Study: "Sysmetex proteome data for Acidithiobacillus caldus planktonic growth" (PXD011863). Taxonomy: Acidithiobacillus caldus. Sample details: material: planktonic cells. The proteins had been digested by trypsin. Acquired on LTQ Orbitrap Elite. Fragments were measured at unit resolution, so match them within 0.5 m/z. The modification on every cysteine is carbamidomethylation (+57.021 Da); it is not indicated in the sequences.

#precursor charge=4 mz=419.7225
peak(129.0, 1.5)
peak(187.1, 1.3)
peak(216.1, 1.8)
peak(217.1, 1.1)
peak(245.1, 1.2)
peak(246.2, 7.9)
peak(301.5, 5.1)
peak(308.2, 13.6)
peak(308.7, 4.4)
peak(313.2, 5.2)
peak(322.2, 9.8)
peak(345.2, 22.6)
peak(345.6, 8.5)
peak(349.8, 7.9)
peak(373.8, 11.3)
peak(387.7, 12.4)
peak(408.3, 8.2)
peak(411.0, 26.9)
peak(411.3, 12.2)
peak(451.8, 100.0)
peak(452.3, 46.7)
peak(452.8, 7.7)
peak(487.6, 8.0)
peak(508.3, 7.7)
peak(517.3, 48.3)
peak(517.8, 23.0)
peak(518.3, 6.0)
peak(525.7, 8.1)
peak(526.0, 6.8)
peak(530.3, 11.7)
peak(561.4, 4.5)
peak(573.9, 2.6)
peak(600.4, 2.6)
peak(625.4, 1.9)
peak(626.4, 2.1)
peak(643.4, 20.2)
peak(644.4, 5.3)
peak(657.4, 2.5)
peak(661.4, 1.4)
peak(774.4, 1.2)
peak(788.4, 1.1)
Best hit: TNKGELMSSKPQEVK - 99%
Elemental formula: C70H122N20O25S | Calculated monoisotopic mass: 1674.8611 Da | Precursor error: -0.1 ppm | Explained intensity: 58% | Backbone bonds with an ion: 8 of 14 | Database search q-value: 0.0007 | Measured neutral mass: 1674.861 Da
What each peak is: y2+ = 246.2; b6++ = 322.2; y9+++ = 345.2; b7++ = 387.7; y7++ = 408.3; y8++ = 451.8; y13+++ = 487.6; y9-H2O++ = 508.3; y9++ = 517.3; y14+++ = 525.7; b5+ = 530.3; y10++ = 573.9; y5+ = 600.4; b6-NH3+ = 626.4; b6+ = 643.4; b6+ iso1 = 644.4; b7+ = 774.4